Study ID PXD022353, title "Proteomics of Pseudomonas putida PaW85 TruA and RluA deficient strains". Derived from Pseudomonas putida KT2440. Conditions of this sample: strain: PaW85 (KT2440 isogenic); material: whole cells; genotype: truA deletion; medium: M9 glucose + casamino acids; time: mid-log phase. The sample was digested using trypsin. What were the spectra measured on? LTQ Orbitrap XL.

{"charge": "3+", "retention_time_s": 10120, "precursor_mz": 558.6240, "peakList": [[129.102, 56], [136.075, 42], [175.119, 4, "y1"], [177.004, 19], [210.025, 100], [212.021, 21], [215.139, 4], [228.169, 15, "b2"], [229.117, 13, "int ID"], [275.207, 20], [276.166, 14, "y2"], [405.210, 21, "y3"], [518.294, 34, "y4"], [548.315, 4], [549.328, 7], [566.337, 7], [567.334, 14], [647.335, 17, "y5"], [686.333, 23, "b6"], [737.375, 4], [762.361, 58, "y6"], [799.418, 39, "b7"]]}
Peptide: KVIDDDLLDEIETR
Match probability: 99%
Monoisotopic mass: 1672.8519 Da | Precursor error: -1.1 ppm | Intensity explained: 44% | Bonds covered: 9 of 13 | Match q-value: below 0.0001 | From protein: Signal recognition particle receptor FtsY (ftsY, Q88CR9) | Protein positions: 217-230